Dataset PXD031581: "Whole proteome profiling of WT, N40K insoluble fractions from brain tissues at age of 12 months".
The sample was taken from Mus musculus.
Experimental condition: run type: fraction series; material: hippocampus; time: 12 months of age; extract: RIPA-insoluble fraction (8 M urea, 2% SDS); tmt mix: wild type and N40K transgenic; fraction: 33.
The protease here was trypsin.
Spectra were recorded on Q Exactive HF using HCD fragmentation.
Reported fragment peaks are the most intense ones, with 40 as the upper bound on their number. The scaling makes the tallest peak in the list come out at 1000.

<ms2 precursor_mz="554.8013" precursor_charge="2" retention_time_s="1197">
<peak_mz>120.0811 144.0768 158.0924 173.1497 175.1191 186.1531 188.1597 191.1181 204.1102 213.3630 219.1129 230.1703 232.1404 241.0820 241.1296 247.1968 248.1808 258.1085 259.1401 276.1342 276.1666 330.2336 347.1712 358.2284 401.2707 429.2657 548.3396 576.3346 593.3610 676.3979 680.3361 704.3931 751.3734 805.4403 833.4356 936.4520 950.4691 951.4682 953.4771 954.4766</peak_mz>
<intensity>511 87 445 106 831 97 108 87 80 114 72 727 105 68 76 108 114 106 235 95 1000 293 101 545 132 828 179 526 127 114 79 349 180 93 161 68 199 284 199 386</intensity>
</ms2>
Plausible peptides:
1) (tmt)-QAFQETR, probability 99%
PTMs: a TMT 6/10/11-plex tag on the N-terminus | Molecular formula: C45[13C]4H78N13[15N]O15 | Monoisotopic mass: 1107.5876 Da | Error: +0.4 ppm | Share of listed intensity explained: 77% | Order not shown by the fragments: none
Identified fragments:
m/z 120.08: imm F
m/z 158.09: y1-NH3
m/z 175.12: y1
m/z 191.12: internal AF-CO
m/z 219.11: internal AF
m/z 230.17: tag ion
m/z 258.11: internal QE
m/z 259.14: y2-NH3
m/z 276.13: internal FQ
m/z 276.17: y2
m/z 330.23: a1
m/z 347.17: internal AFQ
m/z 358.23: b1
m/z 401.27: a2
m/z 429.27: b2
m/z 548.34: a3
m/z 576.33: b3
m/z 676.40: a4
m/z 680.34: y5
m/z 704.39: b4
m/z 751.37: y6
m/z 805.44: a5
m/z 833.44: b5